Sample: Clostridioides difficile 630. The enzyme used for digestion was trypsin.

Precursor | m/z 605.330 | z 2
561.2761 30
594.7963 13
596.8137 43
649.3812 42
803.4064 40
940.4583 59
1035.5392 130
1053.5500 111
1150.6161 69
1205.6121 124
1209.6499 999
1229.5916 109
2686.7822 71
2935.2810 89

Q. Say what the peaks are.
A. y5 (561.28), y7 +IE (803.41), y8 +H (940.46), y9 +L (1053.55), b5 (649.38), b9 (1035.54), precursor-NH3(2+) (596.81), precursor (1209.65)

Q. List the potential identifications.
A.
1) RLHIENSANR | near certain, 99%